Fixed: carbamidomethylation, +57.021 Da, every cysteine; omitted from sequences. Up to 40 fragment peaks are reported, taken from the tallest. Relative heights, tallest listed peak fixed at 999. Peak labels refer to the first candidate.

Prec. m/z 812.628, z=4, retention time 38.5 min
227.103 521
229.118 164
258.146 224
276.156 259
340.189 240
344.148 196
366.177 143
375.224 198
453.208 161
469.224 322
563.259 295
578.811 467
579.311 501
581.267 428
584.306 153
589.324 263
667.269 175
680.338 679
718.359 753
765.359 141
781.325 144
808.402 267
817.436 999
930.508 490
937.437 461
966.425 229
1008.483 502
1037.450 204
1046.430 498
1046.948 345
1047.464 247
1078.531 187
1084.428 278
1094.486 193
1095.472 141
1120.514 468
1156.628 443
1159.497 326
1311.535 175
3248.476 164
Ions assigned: 227.103 -> int EP, 229.118 -> b2, 258.146 -> y2-18, 276.156 -> y2, 340.189 -> int PEI, 344.148 -> int VED, 366.177 -> b3, 375.224 -> y3, 453.208 -> b4, 469.224 -> b8^2, 563.259 -> b5-18, 578.811 -> y10^2, 579.311 -> y10^2 iso1, 581.267 -> b5, 589.324 -> y5, 667.269 -> int PSSEEH, 680.338 -> b6, 718.359 -> y6, 808.402 -> b7, 817.436 -> y7, 930.508 -> y8, 937.437 -> b8, 1008.483 -> b9, 1037.450 -> b19-18^2, 1046.430 -> b19^2, 1120.514 -> y20^2, 1156.628 -> y10, 1159.497 -> b21^2
Likeliest peptide: VEHSQVQEAPSSEEHNSSEPEIVEDVVEK, high
Mods: none | Molecular formula: C135H211N37O56 | Intensity explained: 82% | Bond coverage: 15 of 28 | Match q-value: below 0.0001 | Precursor neutral mass: 3246.483 Da

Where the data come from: Digestion was done with trypsin. Ion dissociation was performed by HCD.